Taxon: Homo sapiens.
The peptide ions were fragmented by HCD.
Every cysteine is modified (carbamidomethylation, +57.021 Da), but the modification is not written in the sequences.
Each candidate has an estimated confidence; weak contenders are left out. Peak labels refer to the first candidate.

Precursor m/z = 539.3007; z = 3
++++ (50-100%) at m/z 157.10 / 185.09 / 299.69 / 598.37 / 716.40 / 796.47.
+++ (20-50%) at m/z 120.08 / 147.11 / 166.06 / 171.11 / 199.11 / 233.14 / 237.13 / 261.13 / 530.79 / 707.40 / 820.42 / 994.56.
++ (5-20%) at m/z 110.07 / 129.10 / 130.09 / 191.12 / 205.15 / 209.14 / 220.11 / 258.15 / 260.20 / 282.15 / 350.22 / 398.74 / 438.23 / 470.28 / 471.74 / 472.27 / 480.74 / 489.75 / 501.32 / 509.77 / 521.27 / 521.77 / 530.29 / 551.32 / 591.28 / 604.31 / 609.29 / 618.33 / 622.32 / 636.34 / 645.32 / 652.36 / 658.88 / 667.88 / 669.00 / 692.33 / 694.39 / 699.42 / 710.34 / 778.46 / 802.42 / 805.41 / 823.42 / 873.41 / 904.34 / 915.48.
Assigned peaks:
- y14^2+, 716.40
- a2, 157.10
- y5, 598.37
- b2, 185.09
- y7, 796.47
- y5^2+, 299.69
- y1, 147.11
- internal TP, 199.11
- internal TP-CO, 171.11
- y14-H2O^2+, 707.40
- y9, 994.56
- b9, 820.42
- b7, 622.32
- y13^2+, 667.88
- y7^2+, 398.74
- y1-H2O, 129.10
- internal PPAAT, 438.23
- b9-H2O, 802.42
- b7-H2O, 604.31
- y4, 501.32
- b3, 282.15
- b6, 521.27
- y6, 699.42
- y1-NH3, 130.09
- y13-H2O^2+, 658.88
- y7-H2O, 778.46
Best hit: SPPPAATPTPTPPTRK
How sure: 99%
Alternatives: none
Modifications: none
Chemical formula: C72H118N20O22
Calculated monoisotopic mass: 1614.8730 Da
Precursor error: +4.5 ppm
Backbone bonds with an ion: 9 of 15
Order not fixed by the main ion series: S1-P2, P4-A6, P8-T9, P13-R15